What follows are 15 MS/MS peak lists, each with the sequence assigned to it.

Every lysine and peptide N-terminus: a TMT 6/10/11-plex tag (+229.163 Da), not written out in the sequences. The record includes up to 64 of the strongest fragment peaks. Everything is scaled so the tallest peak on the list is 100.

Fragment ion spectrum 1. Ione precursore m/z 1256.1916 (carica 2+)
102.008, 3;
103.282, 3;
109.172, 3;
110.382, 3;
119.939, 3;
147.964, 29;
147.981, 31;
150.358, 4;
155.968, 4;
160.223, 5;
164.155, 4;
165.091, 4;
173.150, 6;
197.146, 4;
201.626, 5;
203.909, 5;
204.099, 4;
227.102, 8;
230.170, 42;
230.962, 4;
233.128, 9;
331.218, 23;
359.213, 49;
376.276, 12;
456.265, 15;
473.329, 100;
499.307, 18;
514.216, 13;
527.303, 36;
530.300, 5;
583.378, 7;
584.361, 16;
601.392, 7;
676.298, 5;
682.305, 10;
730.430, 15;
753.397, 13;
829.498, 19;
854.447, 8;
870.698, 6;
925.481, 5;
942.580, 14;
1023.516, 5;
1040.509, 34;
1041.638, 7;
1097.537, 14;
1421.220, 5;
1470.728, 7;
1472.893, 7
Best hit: EPAPETADGPYLVIVEQPK, 99%
Peak assignments:
int(PE) 227.102
tag ion 230.170
a1 331.218
b1 359.213
y1 376.276
b2 456.265
y2 473.329
a3 499.307
int(PETAD) 514.216
b3 527.303
y3-H2O 583.378
y3-NH3 584.361
y3 601.392
y4 730.430
b5 753.397
y5 829.498
b6 854.447
b7 925.481
y6 942.580
b8 1040.509
b9 1097.537
b12 1470.728

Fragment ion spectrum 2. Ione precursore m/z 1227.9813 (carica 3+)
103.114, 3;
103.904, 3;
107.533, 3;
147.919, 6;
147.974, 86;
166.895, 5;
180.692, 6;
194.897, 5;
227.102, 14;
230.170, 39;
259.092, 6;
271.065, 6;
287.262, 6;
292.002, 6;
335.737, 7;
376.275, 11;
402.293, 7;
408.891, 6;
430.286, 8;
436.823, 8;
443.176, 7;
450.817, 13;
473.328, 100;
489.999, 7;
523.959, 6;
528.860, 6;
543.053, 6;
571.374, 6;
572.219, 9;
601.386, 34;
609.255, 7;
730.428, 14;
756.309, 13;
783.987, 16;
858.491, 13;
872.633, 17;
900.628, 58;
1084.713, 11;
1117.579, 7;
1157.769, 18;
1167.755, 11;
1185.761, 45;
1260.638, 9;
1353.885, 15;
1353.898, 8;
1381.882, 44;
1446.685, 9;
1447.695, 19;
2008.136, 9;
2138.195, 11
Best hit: SILKPSTPVPSPESEEVGEGSEEQEGAPK, 90%
Peak assignments:
int(PE) 227.102
tag ion 230.170
int(EE) 259.092
y1 376.275
a2 402.293
b2 430.286
int(PESE) 443.176
b4++ 450.817
y2 473.328
int(PESEE) 572.219
y4 601.386
y5 730.428
y6 858.491
a4 872.633
b4 900.628
b6 1084.713
a7 1157.769
b7-H2O 1167.755
b7 1185.761
y10 1260.638
a9 1353.885
b9 1381.882
y12 1446.685
b15 2008.136

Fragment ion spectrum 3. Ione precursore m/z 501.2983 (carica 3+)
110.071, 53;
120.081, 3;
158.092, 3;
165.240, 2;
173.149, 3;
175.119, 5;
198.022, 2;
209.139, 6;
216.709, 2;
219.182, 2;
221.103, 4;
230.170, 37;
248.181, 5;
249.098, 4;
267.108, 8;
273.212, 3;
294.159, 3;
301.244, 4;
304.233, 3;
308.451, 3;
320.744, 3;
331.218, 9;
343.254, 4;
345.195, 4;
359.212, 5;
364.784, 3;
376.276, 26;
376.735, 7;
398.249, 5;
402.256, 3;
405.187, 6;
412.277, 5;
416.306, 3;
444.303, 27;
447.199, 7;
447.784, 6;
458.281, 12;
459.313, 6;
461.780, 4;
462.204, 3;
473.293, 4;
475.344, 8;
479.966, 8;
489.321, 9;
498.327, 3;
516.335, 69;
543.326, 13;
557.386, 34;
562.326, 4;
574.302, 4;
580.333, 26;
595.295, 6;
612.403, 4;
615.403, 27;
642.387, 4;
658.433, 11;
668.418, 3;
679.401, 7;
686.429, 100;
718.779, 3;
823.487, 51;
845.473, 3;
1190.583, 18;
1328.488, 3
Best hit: TLIEHVGM[+15.9949]K, 99%
Peak assignments:
immonium H 110.071
tag ion 230.170
int(EH-H2O) 249.098
int(EH) 267.108
int(HVG) 294.159
b1 331.218
y1 376.276
a2 416.306
b2 444.303
y2-CH4SO 459.313
b6++ 461.780
precursor-CH4SO+++ 479.966
y3-CH4SO 516.335
b3 557.386
y3-H2O 562.326
y3 580.333
y4-CH4SO 615.403
a4 658.433
b4-H2O 668.418
y4 679.401
b4 686.429
b5 823.487

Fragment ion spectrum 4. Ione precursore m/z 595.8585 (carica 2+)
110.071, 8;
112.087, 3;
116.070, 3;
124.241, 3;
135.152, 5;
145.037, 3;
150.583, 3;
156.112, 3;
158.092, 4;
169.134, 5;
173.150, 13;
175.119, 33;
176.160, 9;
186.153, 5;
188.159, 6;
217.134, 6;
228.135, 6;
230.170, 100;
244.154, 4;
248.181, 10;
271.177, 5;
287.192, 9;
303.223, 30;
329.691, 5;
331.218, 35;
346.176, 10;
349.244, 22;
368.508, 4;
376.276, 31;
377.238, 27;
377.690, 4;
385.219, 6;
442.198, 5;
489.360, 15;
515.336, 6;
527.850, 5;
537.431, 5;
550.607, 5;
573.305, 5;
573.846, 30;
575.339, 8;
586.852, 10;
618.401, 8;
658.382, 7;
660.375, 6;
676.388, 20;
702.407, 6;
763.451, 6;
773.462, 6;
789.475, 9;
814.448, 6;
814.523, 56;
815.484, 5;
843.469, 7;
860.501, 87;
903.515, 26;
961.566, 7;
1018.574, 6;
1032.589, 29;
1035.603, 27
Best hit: TPFTLNLR, 99%
Peak assignments:
immonium R-NH3 112.087
y1-NH3 158.092
y1 175.119
tag ion 230.170
y2-NH3 271.177
a1 303.223
b1 331.218
int(PFT) 346.176
y3-NH3 385.219
y4 515.336
int(PFTLN) 573.305
b3 575.339
precursor-H2O++ 586.852
b4-H2O 658.382
b4 676.388
y6 763.451
b5 789.475
y7-NH3 843.469
y7 860.501
b6 903.515

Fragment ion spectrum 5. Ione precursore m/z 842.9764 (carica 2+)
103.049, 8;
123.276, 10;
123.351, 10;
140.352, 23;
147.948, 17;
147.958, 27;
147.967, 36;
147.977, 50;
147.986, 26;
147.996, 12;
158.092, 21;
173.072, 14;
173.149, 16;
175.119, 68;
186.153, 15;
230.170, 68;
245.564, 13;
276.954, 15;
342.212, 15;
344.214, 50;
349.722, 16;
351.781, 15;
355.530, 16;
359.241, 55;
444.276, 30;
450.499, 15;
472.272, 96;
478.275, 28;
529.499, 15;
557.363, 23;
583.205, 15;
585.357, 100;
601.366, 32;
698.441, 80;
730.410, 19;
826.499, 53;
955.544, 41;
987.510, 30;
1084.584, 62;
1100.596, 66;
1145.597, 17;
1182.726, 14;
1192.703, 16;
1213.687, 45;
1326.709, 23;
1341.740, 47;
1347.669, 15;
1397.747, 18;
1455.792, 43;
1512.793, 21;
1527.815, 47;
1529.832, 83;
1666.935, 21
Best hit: NQLLQEELEALR, 99%
Peak assignments:
y1-NH3 158.092
y1 175.119
tag ion 230.170
y3-NH3 342.212
b1 344.214
y3 359.241
a2 444.276
b2 472.272
a3 557.363
b3 585.357
y5 601.366
b4 698.441
y6 730.410
b5 826.499
b6 955.544
y8 987.510
b7 1084.584
y9 1100.596
y10 1213.687
b9 1326.709
y11 1341.740
b10 1397.747

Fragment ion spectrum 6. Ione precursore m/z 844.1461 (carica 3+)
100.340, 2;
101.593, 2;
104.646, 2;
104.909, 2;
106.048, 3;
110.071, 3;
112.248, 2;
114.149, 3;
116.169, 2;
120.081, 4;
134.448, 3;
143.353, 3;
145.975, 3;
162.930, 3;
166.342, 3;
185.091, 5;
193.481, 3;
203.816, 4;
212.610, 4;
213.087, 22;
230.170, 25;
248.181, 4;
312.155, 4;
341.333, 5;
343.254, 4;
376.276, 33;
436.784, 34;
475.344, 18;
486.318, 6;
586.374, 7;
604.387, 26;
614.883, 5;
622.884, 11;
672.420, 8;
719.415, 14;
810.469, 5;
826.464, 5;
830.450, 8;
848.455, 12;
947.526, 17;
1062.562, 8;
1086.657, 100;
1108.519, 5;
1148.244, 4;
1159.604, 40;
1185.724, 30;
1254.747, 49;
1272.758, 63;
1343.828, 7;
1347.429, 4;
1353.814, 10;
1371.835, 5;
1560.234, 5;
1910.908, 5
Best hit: LKGDVDVSVPDVEDEVK, 99%
Peak assignments:
int(PD-CO) 185.091
int(PD) 213.087
tag ion 230.170
int(VPD) 312.155
b1 343.254
y1 376.276
b4++ 436.784
y2 475.344
b5++ 486.318
y3-H2O 586.374
y3 604.387
y4 719.415
y5-H2O 830.450
y5 848.455
y6 947.526
y7 1062.562
b6 1086.657
y8 1159.604
b7 1185.724
b8-H2O 1254.747
b8 1272.758
a9 1343.828
b9-H2O 1353.814
b9 1371.835

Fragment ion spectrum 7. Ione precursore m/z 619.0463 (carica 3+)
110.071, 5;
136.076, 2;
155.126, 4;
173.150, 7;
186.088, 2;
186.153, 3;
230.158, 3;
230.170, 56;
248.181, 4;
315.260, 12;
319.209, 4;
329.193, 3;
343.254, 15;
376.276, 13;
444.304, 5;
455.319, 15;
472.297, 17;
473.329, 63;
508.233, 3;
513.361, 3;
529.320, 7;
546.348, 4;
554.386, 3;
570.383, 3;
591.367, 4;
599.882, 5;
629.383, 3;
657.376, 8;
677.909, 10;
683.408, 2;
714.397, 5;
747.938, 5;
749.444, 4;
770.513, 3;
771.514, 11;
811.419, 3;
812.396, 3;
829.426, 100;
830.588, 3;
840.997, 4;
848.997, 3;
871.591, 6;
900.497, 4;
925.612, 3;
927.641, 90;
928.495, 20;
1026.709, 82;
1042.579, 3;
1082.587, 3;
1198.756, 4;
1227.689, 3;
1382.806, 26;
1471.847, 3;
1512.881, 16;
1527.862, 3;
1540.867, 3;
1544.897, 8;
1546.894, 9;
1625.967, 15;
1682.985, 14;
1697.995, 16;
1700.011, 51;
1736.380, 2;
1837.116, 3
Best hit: LEGQGDVPKPK, 99%
Peak assignments:
int(GQ) 186.088
tag ion 230.170
a1 315.260
b1 343.254
y1 376.276
a2 444.304
y2-H2O 455.319
b2 472.297
y2 473.329
b3 529.320
int(VPK) 554.386
y7-NH3++ 591.367
y7++ 599.882
a4 629.383
b4 657.376
b5 714.397
y10-H2O++ 747.938
b6-H2O 811.419
b6-NH3 812.396
b6 829.426
y3 830.588
a7 900.497
y4 927.641
b7 928.495
y5 1026.709
y7 1198.756
b9 1382.806
y10 1512.881

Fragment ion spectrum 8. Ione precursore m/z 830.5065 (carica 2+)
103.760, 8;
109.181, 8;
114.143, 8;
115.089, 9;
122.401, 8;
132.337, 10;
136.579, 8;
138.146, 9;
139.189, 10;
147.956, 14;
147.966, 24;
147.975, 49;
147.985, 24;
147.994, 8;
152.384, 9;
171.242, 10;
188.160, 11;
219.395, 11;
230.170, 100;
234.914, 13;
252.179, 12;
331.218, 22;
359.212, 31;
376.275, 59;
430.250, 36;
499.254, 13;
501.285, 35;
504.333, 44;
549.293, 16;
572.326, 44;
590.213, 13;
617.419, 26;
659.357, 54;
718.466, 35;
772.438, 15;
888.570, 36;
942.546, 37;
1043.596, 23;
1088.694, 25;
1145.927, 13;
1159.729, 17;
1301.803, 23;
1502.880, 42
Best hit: EAAASLGLTLQK, 99%
Peak assignments:
tag ion 230.170
a1 331.218
b1 359.212
y1 376.275
b2 430.250
b3 501.285
y2 504.333
b4 572.326
y3 617.419
b5 659.357
y4 718.466
b6 772.438
y6 888.570
b8 942.546
b9 1043.596
y8 1088.694
y9 1159.729
y11 1301.803

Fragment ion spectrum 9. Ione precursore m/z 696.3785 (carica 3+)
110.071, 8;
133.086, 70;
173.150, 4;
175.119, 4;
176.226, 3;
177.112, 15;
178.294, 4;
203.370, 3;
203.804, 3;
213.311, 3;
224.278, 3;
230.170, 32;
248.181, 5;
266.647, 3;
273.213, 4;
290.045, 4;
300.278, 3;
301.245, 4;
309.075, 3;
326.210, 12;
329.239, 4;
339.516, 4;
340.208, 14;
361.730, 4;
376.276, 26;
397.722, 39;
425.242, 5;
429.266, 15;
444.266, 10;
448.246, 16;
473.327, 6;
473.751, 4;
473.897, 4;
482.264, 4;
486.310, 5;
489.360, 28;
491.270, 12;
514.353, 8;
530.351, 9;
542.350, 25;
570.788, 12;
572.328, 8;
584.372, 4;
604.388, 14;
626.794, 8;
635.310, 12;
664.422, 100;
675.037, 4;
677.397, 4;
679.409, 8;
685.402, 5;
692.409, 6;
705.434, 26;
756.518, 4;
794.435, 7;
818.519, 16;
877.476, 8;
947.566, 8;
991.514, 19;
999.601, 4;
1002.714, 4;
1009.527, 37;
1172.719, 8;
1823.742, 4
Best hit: AQLHDTNMELTDLK, 99%
Peak assignments:
immonium H 110.071
tag ion 230.170
a1 273.213
b4++ 340.208
y1 376.276
b5++ 397.722
b2 429.266
b6++ 448.246
y2 489.360
a3 514.353
b3 542.350
b8++ 570.788
y3 604.388
b9-NH3++ 626.794
b9++ 635.310
b4 679.409
y4 705.434
b5 794.435
y5 818.519
b6-H2O 877.476
y6 947.566
b7-H2O 991.514
b7 1009.527

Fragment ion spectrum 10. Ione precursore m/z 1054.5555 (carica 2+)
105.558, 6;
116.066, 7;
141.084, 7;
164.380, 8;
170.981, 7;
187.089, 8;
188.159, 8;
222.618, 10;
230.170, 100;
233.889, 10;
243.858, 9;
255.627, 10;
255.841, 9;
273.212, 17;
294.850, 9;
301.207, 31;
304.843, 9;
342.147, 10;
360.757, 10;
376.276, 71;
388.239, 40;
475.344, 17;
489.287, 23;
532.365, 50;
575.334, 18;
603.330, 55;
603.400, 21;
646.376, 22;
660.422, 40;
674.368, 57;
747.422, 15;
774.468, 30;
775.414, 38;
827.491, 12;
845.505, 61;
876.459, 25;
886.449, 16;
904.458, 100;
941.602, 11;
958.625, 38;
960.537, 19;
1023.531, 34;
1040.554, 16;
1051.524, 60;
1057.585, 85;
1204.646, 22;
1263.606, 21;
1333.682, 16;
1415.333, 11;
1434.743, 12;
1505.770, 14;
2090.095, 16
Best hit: ASTNATEFPDANGAGVK, 99%
Peak assignments:
tag ion 230.170
a1 273.212
b1 301.207
y1 376.276
b2 388.239
y2 475.344
b3 489.287
y3 532.365
a4 575.334
b4 603.330
y4 603.400
a5 646.376
y5 660.422
b5 674.368
a6 747.422
y6 774.468
b6 775.414
y7 845.505
a7 876.459
b7-H2O 886.449
b7 904.458
y8 960.537
a8 1023.531
y9-NH3 1040.554
b8 1051.524
y9 1057.585
y10 1204.646
b10 1263.606
y11 1333.682
y12 1434.743
y13 1505.770

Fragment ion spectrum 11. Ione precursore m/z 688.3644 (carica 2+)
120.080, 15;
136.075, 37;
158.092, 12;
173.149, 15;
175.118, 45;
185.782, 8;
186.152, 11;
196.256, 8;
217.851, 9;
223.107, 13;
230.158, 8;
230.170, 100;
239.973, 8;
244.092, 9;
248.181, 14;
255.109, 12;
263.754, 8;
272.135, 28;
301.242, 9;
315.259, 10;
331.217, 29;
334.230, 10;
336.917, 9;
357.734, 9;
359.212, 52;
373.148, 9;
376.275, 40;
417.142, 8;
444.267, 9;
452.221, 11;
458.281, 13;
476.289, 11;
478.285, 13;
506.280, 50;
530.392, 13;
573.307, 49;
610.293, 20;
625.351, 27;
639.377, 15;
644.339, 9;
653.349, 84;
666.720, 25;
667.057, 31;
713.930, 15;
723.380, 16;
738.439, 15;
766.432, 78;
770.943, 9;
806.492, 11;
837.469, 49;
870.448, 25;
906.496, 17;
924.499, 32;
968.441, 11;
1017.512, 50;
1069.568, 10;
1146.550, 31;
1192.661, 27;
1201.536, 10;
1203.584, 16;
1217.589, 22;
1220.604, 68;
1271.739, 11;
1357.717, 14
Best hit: EFFLASYNR, 99%
Peak assignments:
immonium F 120.080
immonium Y 136.075
y1-NH3 158.092
y1 175.118
tag ion 230.170
y2-NH3 272.135
a1 331.217
b1 359.212
y3 452.221
a2 478.285
b2 506.280
y5 610.293
a3 625.351
b3 653.349
y6 723.380
a4 738.439
b4 766.432
b5 837.469
y7 870.448
b6-H2O 906.496
b6 924.499
y8 1017.512

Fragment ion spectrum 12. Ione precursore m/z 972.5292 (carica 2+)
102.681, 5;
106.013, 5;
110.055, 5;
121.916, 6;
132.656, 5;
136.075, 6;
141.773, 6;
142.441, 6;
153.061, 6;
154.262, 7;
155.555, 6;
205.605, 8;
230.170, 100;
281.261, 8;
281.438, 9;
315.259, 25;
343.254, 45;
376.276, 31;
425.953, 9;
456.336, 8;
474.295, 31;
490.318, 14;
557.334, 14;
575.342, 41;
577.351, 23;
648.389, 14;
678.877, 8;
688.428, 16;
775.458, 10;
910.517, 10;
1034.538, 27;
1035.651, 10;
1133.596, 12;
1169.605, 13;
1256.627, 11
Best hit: IMTISSGDVYASNK, 99%
Peak assignments:
immonium Y 136.075
tag ion 230.170
a1 315.259
b1 343.254
y1 376.276
b2 474.295
y2 490.318
b3-H2O 557.334
b3 575.342
y3 577.351
y4 648.389
b4 688.428
b5 775.458
y6 910.517
b8 1034.538
b9 1133.596
y9 1169.605
y10 1256.627

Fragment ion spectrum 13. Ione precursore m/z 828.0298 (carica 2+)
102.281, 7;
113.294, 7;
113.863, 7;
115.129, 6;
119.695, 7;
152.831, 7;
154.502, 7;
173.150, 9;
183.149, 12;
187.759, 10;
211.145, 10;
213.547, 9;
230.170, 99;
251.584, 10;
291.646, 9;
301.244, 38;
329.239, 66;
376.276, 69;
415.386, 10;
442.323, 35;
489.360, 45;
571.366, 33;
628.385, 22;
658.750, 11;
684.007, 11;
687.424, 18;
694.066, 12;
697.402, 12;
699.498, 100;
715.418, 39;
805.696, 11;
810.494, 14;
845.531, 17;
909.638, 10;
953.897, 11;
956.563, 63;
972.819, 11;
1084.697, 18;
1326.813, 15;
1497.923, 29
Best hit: VIEGSLQPIIK, 99%
Peak assignments:
int(PI-CO) 183.149
int(PI) 211.145
tag ion 230.170
a1 301.244
b1 329.239
y1 376.276
b2 442.323
y2 489.360
b3 571.366
b4 628.385
a5 687.424
b5-H2O 697.402
y4 699.498
b5 715.418
b6-H2O 810.494
b7 956.563
y8 1084.697
y10 1326.813

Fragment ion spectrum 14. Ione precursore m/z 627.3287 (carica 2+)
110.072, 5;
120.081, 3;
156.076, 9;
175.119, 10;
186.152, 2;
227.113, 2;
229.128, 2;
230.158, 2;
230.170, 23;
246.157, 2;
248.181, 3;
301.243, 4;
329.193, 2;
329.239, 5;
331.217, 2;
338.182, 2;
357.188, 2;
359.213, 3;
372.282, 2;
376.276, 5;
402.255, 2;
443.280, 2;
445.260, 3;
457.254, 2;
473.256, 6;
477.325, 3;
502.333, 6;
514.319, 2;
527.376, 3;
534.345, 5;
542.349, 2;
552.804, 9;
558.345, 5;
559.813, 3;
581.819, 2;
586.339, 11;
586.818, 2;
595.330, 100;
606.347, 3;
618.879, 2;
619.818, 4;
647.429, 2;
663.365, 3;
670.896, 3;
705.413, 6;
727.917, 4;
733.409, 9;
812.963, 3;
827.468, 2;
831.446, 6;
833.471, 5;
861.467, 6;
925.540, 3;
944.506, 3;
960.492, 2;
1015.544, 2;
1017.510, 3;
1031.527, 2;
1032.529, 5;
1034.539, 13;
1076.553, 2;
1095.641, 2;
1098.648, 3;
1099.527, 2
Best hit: ENIFQM[+15.9949]AR, 99%
Peak assignments:
immonium F 120.081
y1 175.119
y2-NH3 229.128
tag ion 230.170
y2 246.157
y3-CH4SO 329.193
a1 331.217
b1 359.213
a2 445.260
y4-CH4SO 457.254
b2 473.256
a3 558.345
b3 586.339
precursor-CH4SO++ 595.330
a4 705.413
b4 733.409
y7-CH4SO 831.446
a5 833.471
b5 861.467
b6-CH4SO 944.506
b7-CH4SO 1015.544

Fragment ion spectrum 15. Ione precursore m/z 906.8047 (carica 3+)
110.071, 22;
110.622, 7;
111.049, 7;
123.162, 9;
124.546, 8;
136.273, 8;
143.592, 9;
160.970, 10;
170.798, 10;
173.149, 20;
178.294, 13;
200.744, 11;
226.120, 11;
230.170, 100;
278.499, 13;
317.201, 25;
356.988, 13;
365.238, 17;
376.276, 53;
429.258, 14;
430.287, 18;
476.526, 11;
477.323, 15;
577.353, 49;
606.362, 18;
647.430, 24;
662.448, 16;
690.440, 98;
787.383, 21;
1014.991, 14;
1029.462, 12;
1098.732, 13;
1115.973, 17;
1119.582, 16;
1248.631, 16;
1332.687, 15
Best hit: SIFIPQETHSTEDDNQGTIK, 90%
Peak assignments:
immonium H 110.071
int(PQ) 226.120
tag ion 230.170
b1 317.201
y1 376.276
b2 430.287
b3 577.353
y4 647.430
a4 662.448
b4 690.440
y12++ 787.383
y16++ 1014.991
y8 1119.582
y9 1248.631

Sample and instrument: Organism of origin: Canis lupus familiaris. Protease for the digest: trypsin. What were the spectra measured on? Orbitrap Fusion Lumos.